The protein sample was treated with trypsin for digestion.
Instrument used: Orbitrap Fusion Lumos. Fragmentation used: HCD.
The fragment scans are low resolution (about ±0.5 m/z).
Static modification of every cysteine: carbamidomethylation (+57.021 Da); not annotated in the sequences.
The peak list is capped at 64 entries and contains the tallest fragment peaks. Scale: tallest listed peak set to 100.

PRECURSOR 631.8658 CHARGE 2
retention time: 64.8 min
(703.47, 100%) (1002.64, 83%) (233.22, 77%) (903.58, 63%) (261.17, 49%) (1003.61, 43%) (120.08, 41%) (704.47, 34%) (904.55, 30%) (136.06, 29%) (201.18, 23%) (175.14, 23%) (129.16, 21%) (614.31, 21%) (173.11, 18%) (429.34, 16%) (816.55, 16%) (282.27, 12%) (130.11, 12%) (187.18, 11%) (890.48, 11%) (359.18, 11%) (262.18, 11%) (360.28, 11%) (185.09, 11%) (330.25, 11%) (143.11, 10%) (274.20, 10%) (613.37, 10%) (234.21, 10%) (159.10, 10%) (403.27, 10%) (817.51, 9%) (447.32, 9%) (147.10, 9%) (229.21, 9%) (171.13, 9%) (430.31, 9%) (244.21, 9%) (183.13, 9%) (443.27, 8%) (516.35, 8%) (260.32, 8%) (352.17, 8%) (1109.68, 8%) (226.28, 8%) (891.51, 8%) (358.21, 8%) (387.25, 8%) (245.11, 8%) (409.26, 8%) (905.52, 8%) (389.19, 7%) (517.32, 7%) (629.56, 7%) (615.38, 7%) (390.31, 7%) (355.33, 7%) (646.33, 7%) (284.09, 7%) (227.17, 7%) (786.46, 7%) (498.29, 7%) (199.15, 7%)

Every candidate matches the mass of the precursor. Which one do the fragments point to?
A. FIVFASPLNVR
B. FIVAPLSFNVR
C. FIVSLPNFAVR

(C)

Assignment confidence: 0.99
Peak assignments: y1 at 175.14, y2 at 274.20, y6 at 703.47, y6++ at 352.17, y7 at 816.55, y8 at 903.58, y9 at 1002.64, b2 at 261.17, b3 at 360.28, b4 at 447.32, b2-NH3 at 244.21, b4-H2O at 429.34, a2 at 233.22, y6 13C at 704.47, y7 13C at 817.51, y8 13C at 904.55, y9 13C at 1003.61